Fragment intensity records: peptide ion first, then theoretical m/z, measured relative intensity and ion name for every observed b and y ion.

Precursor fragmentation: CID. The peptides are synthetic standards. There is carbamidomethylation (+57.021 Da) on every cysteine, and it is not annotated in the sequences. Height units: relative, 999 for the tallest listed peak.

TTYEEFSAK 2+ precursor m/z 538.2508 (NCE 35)
m/z: 873.399 Int.: 999 (y7)
m/z: 437.203 Int.: 290 (y7^2)
m/z: 710.336 Int.: 290 (y6)
m/z: 203.103 Int.: 250 (b2)
m/z: 581.293 Int.: 120 (y5)
m/z: 452.250 Int.: 80 (y4)
m/z: 305.182 Int.: 50 (y3)
m/z: 487.727 Int.: 50 (y8^2)
m/z: 495.209 Int.: 40 (b4)
m/z: 974.447 Int.: 30 (y8)
m/z: 366.166 Int.: 20 (b3)
m/z: 624.251 Int.: 20 (b5)
m/z: 771.320 Int.: 20 (b6)
m/z: 218.150 Int.: 10 (y2)

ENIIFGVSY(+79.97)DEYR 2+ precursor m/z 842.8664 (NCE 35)
m/z: 825.281 Int.: 999 (y5)
m/z: 912.313 Int.: 739 (y6)
m/z: 1068.403 Int.: 569 (y8)
m/z: 1215.472 Int.: 490 (y9)
m/z: 357.177 Int.: 190 (b3)
m/z: 773.419 Int.: 190 (b7)
m/z: 1328.556 Int.: 130 (y10)
m/z: 617.329 Int.: 120 (b5)
m/z: 664.782 Int.: 110 (y10^2)
m/z: 582.252 Int.: 90 (y4)
m/z: 721.324 Int.: 90 (y11^2)
m/z: 1011.382 Int.: 90 (y7)
m/z: 470.261 Int.: 80 (b4)
m/z: 778.345 Int.: 60 (y12^2)
m/z: 608.240 Int.: 50 (y9^2)
m/z: 860.451 Int.: 50 (b8)
m/z: 674.351 Int.: 40 (b6)
m/z: 1510.614 Int.: 40 (b12)
m/z: 338.182 Int.: 30 (y2)
m/z: 467.225 Int.: 30 (y3)
m/z: 1218.508 Int.: 30 (b10)
m/z: 1347.550 Int.: 30 (b11)
m/z: 506.195 Int.: 20 (y7^2)
m/z: 1103.481 Int.: 20 (b9)
m/z: 244.093 Int.: 10 (b2)
m/z: 1441.640 Int.: 10 (y11)

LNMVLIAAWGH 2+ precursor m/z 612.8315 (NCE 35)
m/z: 767.420 Int.: 999 (y7)
m/z: 541.252 Int.: 889 (y5)
m/z: 470.215 Int.: 719 (y4)
m/z: 654.336 Int.: 589 (y6)
m/z: 571.327 Int.: 420 (b5)
m/z: 458.243 Int.: 380 (b4)
m/z: 866.488 Int.: 360 (y8)
m/z: 997.529 Int.: 340 (y9)
m/z: 399.178 Int.: 330 (y3)
m/z: 684.411 Int.: 310 (b6)
m/z: 826.486 Int.: 310 (b8)
m/z: 556.289 Int.: 300 (y10^2)
m/z: 228.134 Int.: 280 (b2)
m/z: 755.448 Int.: 280 (b7)
m/z: 359.175 Int.: 270 (b3)
m/z: 499.268 Int.: 170 (y9^2)
m/z: 1012.565 Int.: 150 (b9)
m/z: 213.098 Int.: 90 (y2)
m/z: 1111.572 Int.: 40 (y10)
m/z: 1069.586 Int.: 30 (b10)
m/z: 327.672 Int.: 20 (y6^2)

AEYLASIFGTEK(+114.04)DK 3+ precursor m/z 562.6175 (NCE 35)
m/z: 743.383 Int.: 999 (y12^2)
m/z: 605.309 Int.: 240 (y10^2)
m/z: 734.368 Int.: 200 (y5)
m/z: 661.851 Int.: 160 (y11^2)
m/z: 201.087 Int.: 110 (b2)
m/z: 791.389 Int.: 80 (y6)
m/z: 364.150 Int.: 60 (b3)
m/z: 469.733 Int.: 60 (y7^2)
m/z: 807.904 Int.: 50 (y13^2)
m/z: 938.458 Int.: 50 (y7)
m/z: 477.234 Int.: 40 (b4)
m/z: 548.271 Int.: 40 (b5)
m/z: 504.278 Int.: 30 (y3)
m/z: 633.320 Int.: 30 (y4)
m/z: 396.198 Int.: 20 (y6^2)
m/z: 526.275 Int.: 20 (y8^2)
m/z: 367.688 Int.: 10 (y5^2)
m/z: 569.791 Int.: 10 (y9^2)
m/z: 635.304 Int.: 10 (b6)
m/z: 748.388 Int.: 10 (b7)
m/z: 770.370 Int.: 10 (b13^2)

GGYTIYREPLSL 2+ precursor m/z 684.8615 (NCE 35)
m/z: 619.314 Int.: 999 (b11^2)
m/z: 877.478 Int.: 809 (y7)
m/z: 940.452 Int.: 509 (b8)
m/z: 1150.589 Int.: 430 (b10)
m/z: 429.271 Int.: 350 (y4)
m/z: 811.410 Int.: 330 (b7)
m/z: 575.798 Int.: 280 (b10^2)
m/z: 656.351 Int.: 270 (y11^2)
m/z: 714.414 Int.: 270 (y6)
m/z: 558.313 Int.: 200 (y5)
m/z: 627.840 Int.: 140 (y10^2)
m/z: 492.245 Int.: 130 (b5)
m/z: 655.309 Int.: 130 (b6)
m/z: 990.562 Int.: 130 (y8)
m/z: 219.134 Int.: 100 (y2)
m/z: 379.161 Int.: 70 (b4)
m/z: 1091.609 Int.: 70 (y9)
m/z: 1037.505 Int.: 50 (b9)
m/z: 519.256 Int.: 40 (b9^2)
m/z: 546.308 Int.: 40 (y9^2)
m/z: 439.243 Int.: 30 (y7^2)
m/z: 278.114 Int.: 20 (b3)
m/z: 332.218 Int.: 20 (y3)
m/z: 470.730 Int.: 20 (b8^2)
m/z: 1237.621 Int.: 20 (b11)
m/z: 357.711 Int.: 10 (y6^2)
m/z: 495.785 Int.: 10 (y8^2)

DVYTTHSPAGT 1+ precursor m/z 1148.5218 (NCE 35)
m/z: 804.352 Int.: 999 (b7)
m/z: 1029.464 Int.: 160 (b10)
m/z: 717.320 Int.: 150 (b6)
m/z: 972.442 Int.: 110 (b9)
m/z: 569.268 Int.: 70 (y6)
m/z: 1033.495 Int.: 70 (y10)
m/z: 934.427 Int.: 60 (y9)
m/z: 771.363 Int.: 50 (y8)
m/z: 670.315 Int.: 40 (y7)
m/z: 432.209 Int.: 20 (y5)
m/z: 901.405 Int.: 20 (b8)

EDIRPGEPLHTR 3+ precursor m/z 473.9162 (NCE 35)
m/z: 312.185 Int.: 999 (y5^2)
m/z: 413.226 Int.: 500 (y3)
m/z: 588.336 Int.: 357 (y10^2)
m/z: 623.362 Int.: 285 (y5)
m/z: 453.743 Int.: 214 (y8^2)
m/z: 797.379 Int.: 214 (b7)
m/z: 276.167 Int.: 71 (y2)
m/z: 531.794 Int.: 71 (y9^2)

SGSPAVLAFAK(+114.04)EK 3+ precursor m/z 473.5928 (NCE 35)
m/z: 594.343 Int.: 999 (y10^2)
m/z: 637.859 Int.: 480 (y11^2)
m/z: 589.330 Int.: 370 (y4)
m/z: 518.293 Int.: 350 (y3)
m/z: 736.399 Int.: 340 (y5)
m/z: 368.703 Int.: 310 (y5^2)
m/z: 666.370 Int.: 250 (y12^2)
m/z: 404.222 Int.: 200 (y6^2)
m/z: 232.093 Int.: 140 (b3)
m/z: 499.251 Int.: 130 (b6)
m/z: 612.335 Int.: 130 (b7)
m/z: 683.372 Int.: 130 (b8)
m/z: 276.155 Int.: 100 (y2)
m/z: 807.436 Int.: 100 (y6)
m/z: 295.169 Int.: 80 (y4^2)
m/z: 460.764 Int.: 80 (y7^2)
m/z: 145.061 Int.: 60 (b2)
m/z: 400.183 Int.: 50 (b5)
m/z: 510.298 Int.: 40 (y8^2)
m/z: 545.816 Int.: 40 (y9^2)
m/z: 572.311 Int.: 40 (b11^2)
m/z: 636.833 Int.: 40 (b12^2)
m/z: 830.441 Int.: 30 (b9)
m/z: 147.113 Int.: 20 (y1)
m/z: 259.650 Int.: 20 (y3^2)
m/z: 920.520 Int.: 20 (y7)

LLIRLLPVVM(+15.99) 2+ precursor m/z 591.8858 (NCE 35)
m/z: 722.529 Int.: 999 (b6)
m/z: 461.243 Int.: 909 (y4)
m/z: 1017.718 Int.: 240 (b9)
m/z: 918.650 Int.: 170 (b8)
m/z: 265.122 Int.: 90 (y2)
m/z: 574.327 Int.: 80 (y5)
m/z: 535.344 Int.: 70 (y9^2)
m/z: 509.363 Int.: 40 (b9^2)
m/z: 496.361 Int.: 30 (b4)
m/z: 609.445 Int.: 30 (b5)
m/z: 478.802 Int.: 20 (y8^2)
m/z: 956.596 Int.: 20 (y8)
m/z: 687.411 Int.: 10 (y6)
m/z: 819.581 Int.: 10 (b7)

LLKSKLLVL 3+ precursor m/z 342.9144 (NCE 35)
m/z: 448.321 Int.: 999 (b8^2)
m/z: 132.102 Int.: 380 (y1)
m/z: 227.175 Int.: 260 (b2)
m/z: 457.338 Int.: 200 (y4)
m/z: 398.786 Int.: 100 (b7^2)
m/z: 400.784 Int.: 80 (y7^2)
m/z: 231.170 Int.: 40 (y2)
m/z: 570.397 Int.: 30 (b5)
m/z: 355.270 Int.: 20 (b3)
m/z: 683.481 Int.: 20 (b6)
m/z: 285.702 Int.: 10 (b5^2)
m/z: 442.302 Int.: 10 (b4)

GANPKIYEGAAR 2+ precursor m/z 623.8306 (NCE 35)
m/z: 559.801 Int.: 999 (y10^2)
m/z: 666.321 Int.: 60 (y6)
m/z: 779.405 Int.: 40 (y7)
m/z: 374.215 Int.: 30 (y4)
m/z: 340.162 Int.: 20 (b4)
m/z: 503.257 Int.: 20 (y5)
m/z: 581.341 Int.: 20 (b6)
m/z: 873.446 Int.: 20 (b8)
m/z: 468.257 Int.: 10 (b5)

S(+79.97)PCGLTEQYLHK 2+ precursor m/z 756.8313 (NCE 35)
m/z: 624.806 Int.: 999 (y10^2)
m/z: 673.332 Int.: 929 (y11^2)
m/z: 1088.573 Int.: 430 (y9)
m/z: 918.468 Int.: 200 (y7)
m/z: 688.378 Int.: 100 (y5)
m/z: 560.319 Int.: 90 (y4)
m/z: 544.790 Int.: 80 (y9^2)
m/z: 817.420 Int.: 70 (y6)
m/z: 284.172 Int.: 60 (y2)
m/z: 397.256 Int.: 40 (y3)
m/z: 425.089 Int.: 40 (b3)
m/z: 683.779 Int.: 40 (b11^2)
m/z: 1031.552 Int.: 40 (y8)
m/z: 1366.550 Int.: 40 (b11)
m/z: 482.111 Int.: 20 (b4)
m/z: 696.242 Int.: 20 (b6)
m/z: 595.195 Int.: 10 (b5)
m/z: 825.285 Int.: 10 (b7)
m/z: 953.343 Int.: 10 (b8)
m/z: 1229.491 Int.: 10 (b10)
m/z: 1248.604 Int.: 10 (y10)

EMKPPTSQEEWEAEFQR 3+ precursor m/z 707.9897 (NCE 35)
m/z: 650.326 Int.: 999 (y5)
m/z: 579.289 Int.: 629 (y4)
m/z: 450.246 Int.: 529 (y3)
m/z: 779.368 Int.: 519 (y6)
m/z: 867.392 Int.: 380 (y14^2)
m/z: 965.448 Int.: 360 (y7)
m/z: 483.227 Int.: 220 (y7^2)
m/z: 676.299 Int.: 190 (y10^2)
m/z: 736.822 Int.: 190 (b12^2)
m/z: 836.862 Int.: 150 (b14^2)
m/z: 931.439 Int.: 150 (y15^2)
m/z: 772.340 Int.: 130 (b13^2)
m/z: 974.425 Int.: 130 (b16^2)
m/z: 303.178 Int.: 110 (y2)
m/z: 672.300 Int.: 110 (b11^2)
m/z: 910.396 Int.: 110 (b15^2)
m/z: 1094.490 Int.: 110 (y8)
m/z: 770.339 Int.: 80 (y12^2)
m/z: 1157.514 Int.: 80 (b10)
m/z: 818.866 Int.: 60 (y13^2)
m/z: 547.749 Int.: 50 (y8^2)
m/z: 684.339 Int.: 50 (b6)
m/z: 719.815 Int.: 50 (y11^2)
m/z: 389.185 Int.: 40 (b3)
m/z: 390.188 Int.: 40 (y6^2)
m/z: 1028.472 Int.: 40 (b9)
m/z: 771.371 Int.: 30 (b7)
m/z: 899.429 Int.: 30 (b8)
m/z: 1223.533 Int.: 30 (y9)
m/z: 243.623 Int.: 20 (b4^2)
m/z: 261.090 Int.: 20 (b2)
m/z: 486.238 Int.: 20 (b4)
m/z: 514.740 Int.: 20 (b9^2)
m/z: 325.666 Int.: 10 (y5^2)
m/z: 583.291 Int.: 10 (b5)
m/z: 1343.594 Int.: 10 (b11)